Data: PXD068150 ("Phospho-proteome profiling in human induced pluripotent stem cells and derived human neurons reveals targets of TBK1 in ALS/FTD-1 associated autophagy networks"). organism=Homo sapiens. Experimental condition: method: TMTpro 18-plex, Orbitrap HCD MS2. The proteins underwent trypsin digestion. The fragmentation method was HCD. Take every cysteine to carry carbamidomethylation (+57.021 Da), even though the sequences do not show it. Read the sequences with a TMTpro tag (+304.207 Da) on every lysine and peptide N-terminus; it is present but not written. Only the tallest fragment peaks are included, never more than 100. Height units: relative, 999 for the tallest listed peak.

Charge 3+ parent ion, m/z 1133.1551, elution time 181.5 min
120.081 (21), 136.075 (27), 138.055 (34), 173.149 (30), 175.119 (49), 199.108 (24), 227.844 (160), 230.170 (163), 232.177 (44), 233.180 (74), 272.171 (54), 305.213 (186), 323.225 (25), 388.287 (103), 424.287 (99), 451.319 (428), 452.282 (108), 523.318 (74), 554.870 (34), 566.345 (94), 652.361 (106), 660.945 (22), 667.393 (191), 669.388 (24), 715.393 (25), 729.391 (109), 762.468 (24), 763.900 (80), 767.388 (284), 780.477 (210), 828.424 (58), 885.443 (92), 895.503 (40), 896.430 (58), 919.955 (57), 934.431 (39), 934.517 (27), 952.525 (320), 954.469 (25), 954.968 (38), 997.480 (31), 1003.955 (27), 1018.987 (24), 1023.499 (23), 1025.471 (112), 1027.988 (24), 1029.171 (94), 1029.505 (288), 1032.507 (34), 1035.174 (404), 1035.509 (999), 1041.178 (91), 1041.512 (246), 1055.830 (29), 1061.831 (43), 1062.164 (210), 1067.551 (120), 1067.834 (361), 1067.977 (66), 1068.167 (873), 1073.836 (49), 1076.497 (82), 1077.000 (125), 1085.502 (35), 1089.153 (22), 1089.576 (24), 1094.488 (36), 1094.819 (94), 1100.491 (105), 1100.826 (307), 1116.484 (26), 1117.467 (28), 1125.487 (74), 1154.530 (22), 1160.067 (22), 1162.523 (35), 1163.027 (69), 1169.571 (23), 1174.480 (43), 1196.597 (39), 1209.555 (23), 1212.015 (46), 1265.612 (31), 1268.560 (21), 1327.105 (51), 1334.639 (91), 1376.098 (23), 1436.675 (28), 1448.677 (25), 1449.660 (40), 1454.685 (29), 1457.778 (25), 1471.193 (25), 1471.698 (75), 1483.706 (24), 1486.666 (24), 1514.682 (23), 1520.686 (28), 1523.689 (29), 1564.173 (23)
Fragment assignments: y1 +K 451.319, y2 +D 566.345, y3 +T 667.393, y4 +I 780.477, y5 +D 895.503, y6 +G 952.525, y7 +D 1067.551, y8 +E 1196.597, b1 +F 452.282, b2 +A 523.318, b3 +E 652.361, b4 +D 767.388, b5 +E 896.430, b6 +E 1025.471, b7 +K 1457.778, b7++ 729.391, b10++ +S(+79.97)EN 934.431, y4-H2O 762.468, y6-H2O 934.517, y9-H3PO4 1265.612, b8-H3PO4++ 763.900, b9-H3PO4++ 828.424, b10-H3PO4++ 885.443, b14-H3PO4++ 1174.480, a1 424.287, a6 997.480, precursor-H3PO4+++ 1100.491, Imm-F 120.081, cleaved tag 305.213, precursor-H3PO4+++ 13C 1100.826
Candidates:
  FAEDEEKS(+79.97)ENS(+79.97)S(+79.97)EDGDITDK 0.99
Molecular formula: C114[13C]21H215N26[15N]6O62P3 | Theoretical neutral mass: 3396.4394 Da | Precursor mass error: +1.2 ppm | Share of listed intensity explained: 36% | Protein match: Nucleolar MIF4G domain-containing protein 1 (NOM1, Q5C9Z4) | Organism: Homo sapiens | Stretches of unproven order: S8-N10